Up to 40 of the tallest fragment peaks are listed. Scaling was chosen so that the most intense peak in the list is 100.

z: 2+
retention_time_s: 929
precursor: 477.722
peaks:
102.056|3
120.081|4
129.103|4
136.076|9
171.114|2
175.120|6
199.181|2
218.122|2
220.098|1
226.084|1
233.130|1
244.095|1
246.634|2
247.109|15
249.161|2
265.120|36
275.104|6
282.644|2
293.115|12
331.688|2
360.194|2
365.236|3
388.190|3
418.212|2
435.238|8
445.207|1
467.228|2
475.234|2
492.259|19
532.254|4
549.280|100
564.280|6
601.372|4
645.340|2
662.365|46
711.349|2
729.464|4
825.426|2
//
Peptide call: ENFPYER
ID confidence: very likely, 90%
Theoretical neutral mass: 953.4243 Da
Bonds covered: 4 of 6
Organism: Acididesulfobacillus acetoxydans
Labelled peaks:
ion	m/z
immonium Y	136.076
y4	564.280
y1	175.120
immonium F	120.081
a1	102.056
y4^2+	282.644
y5	711.349
y3	467.228
b2-H2O	226.084
b2	244.095
Probably co-isolated: EYLGGPYR (2+), giving b2 293.115, y3 435.238, y4 492.259, y5 549.280, y6 662.365, y7 825.426

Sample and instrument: The sample was sourced from Acididesulfobacillus acetoxydans. Sample conditions: strain: DSM 29876; material: cells; medium: anoxic basal medium with glycerol and yeast extract; time: mid-exponential phase; treatment: nitrate as electron acceptor (20 mM nitrate). Proteolytic enzyme: trypsin. Data were collected with HCD fragmentation on Orbitrap Exploris 480.